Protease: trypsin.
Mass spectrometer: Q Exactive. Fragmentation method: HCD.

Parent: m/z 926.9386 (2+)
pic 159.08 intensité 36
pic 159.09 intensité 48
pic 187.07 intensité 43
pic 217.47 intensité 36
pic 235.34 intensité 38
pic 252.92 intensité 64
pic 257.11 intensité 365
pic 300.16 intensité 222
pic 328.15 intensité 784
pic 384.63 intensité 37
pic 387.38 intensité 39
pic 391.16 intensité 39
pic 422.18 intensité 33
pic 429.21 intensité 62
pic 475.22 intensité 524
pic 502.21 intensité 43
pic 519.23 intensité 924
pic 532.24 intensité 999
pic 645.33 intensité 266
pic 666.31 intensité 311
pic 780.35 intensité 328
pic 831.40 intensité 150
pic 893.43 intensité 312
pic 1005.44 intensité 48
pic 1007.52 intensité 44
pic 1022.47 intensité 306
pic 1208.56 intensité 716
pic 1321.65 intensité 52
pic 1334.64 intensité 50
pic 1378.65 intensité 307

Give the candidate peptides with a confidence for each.
(+42.01)-VDAFGLWELNFPC(+57.02)SR
Match confidence: very strong, 99%

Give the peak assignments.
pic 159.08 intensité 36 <internal DA-CO>
pic 159.09 intensité 48 <imm(W)>
pic 187.07 intensité 43 <internal DA>
pic 217.47 intensité 36 <?>
pic 235.34 intensité 38 <?>
pic 252.92 intensité 64 <?>
pic 257.11 intensité 365 <b2>
pic 300.16 intensité 222 <a3>
pic 328.15 intensité 784 <b3>
pic 384.63 intensité 37 <?>
pic 387.38 intensité 39 <?>
pic 391.16 intensité 39 <internal DAFG>
pic 422.18 intensité 33 <y3>
pic 429.21 intensité 62 <internal LWE>
pic 475.22 intensité 524 <b4>
pic 502.21 intensité 43 <y4-NH3>
pic 519.23 intensité 924 <y4>
pic 532.24 intensité 999 <b5>
pic 645.33 intensité 266 <b6>
pic 666.31 intensité 311 <y5>
pic 780.35 intensité 328 <y6>
pic 831.40 intensité 150 <b7>
pic 893.43 intensité 312 <y7>
pic 1005.44 intensité 48 <y8-NH3>
pic 1007.52 intensité 44 <?>
pic 1022.47 intensité 306 <y8>
pic 1208.56 intensité 716 <y9>
pic 1321.65 intensité 52 <?>
pic 1334.64 intensité 50 <b11>
pic 1378.65 intensité 307 <y11>

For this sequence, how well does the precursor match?
By calculation the m/z is 926.9380, which means an error of +0.7 ppm.

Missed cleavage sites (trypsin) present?
No missed sites.

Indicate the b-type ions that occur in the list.
b2, b3, b4, b5, b6, b7 and b11.